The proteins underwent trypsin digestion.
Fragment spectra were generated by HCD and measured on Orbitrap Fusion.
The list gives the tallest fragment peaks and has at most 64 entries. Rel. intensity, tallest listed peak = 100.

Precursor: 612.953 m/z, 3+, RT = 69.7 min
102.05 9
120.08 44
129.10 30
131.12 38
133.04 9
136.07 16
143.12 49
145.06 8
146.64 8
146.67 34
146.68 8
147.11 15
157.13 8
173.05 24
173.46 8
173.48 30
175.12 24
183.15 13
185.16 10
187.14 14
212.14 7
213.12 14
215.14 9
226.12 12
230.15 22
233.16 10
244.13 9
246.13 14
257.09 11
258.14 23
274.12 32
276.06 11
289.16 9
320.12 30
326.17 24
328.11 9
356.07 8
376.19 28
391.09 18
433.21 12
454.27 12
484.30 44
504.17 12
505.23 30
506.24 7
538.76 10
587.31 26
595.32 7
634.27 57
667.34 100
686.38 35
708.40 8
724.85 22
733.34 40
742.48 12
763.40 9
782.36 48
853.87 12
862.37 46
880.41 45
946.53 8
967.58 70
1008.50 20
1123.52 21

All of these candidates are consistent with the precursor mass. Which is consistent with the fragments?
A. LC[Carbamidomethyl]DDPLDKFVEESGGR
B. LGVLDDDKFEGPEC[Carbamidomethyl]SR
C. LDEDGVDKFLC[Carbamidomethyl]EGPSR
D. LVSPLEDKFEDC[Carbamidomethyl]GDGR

LC[Carbamidomethyl]DDPLDKFVEESGGR (A).

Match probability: 0.99
Explained peaks: y1 = 175.12; y3 = 289.16; y4 = 376.19; y5 = 505.23; y6 = 634.27; y7 = 733.34; y8 = 880.41; y9 = 1008.50; y10 = 1123.52; y12^2+ = 667.34; y13^2+ = 724.85; y14^2+ = 782.36; y15^2+ = 862.37; b2 = 274.12; b4 = 504.17; y15-17^2+ = 853.87; a2 = 246.13; internal SG = 145.06; internal DK = 244.13; internal C[Carbamidomethyl]D = 276.06; internal DPL = 326.17; internal DDP = 328.11; internal C[Carbamidomethyl]DD = 391.09; internal PLDK = 454.27; immonium E = 102.05; immonium F = 120.08; immonium C(cam) = 133.04